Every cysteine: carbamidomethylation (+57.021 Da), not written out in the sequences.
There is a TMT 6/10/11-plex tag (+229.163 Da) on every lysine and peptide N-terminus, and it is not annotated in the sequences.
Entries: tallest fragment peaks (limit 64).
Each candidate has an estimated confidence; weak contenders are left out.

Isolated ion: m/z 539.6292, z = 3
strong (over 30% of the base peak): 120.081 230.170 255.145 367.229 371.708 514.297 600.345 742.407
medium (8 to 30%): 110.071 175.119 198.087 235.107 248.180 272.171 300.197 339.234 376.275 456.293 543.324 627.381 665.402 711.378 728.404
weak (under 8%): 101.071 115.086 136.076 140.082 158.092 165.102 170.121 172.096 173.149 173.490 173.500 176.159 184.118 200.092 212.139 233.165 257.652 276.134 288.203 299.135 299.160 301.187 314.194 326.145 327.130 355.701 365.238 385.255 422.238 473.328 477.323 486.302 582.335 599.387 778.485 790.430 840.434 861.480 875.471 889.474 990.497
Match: HFLDFQGSAIPR
Confidence in the match: secure, 99%
Could also be: -
Elemental formula: C72[13C]4H114N19[15N]O19 | Monoisotopic mass: 1615.8674 Da | Mass error: -1.0 ppm | Backbone bonds with an ion: 11 of 11 | Measured neutral mass: 1615.866 Da | Residues the ladder does not order: none
Peak assignments: 175.119 is y1; 272.171 is y2; 385.255 is y3; 456.293 is y4; 543.324 is y5; 600.345 is y6; 728.404 is y7; 875.471 is y8; 990.497 is y9; 367.229 is b1; 184.118 is b1++; 514.297 is b2; 257.652 is b2++; 627.381 is b3; 314.194 is b3++; 742.407 is b4; 371.708 is b4++; 889.474 is b5; 158.092 is y1-NH3; 255.145 is y2-NH3; 582.335 is y6-H2O; 711.378 is y7-NH3; 355.701 is y7-H2O++; 339.234 is a1; 486.302 is a2; 599.387 is a3; 861.480 is a5; 276.134 is internal FQ; 101.071 is imm(Q); 110.071 is imm(H); 120.081 is imm(F); 230.170 is tag ion

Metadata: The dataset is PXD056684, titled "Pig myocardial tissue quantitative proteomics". The sample analysed here came from Sus scrofa domesticus. Sample details: strain: Large White; material: myocardial tissue. Protease for the digest: trypsin. The instrument was Orbitrap Fusion, and the fragmentation method was HCD.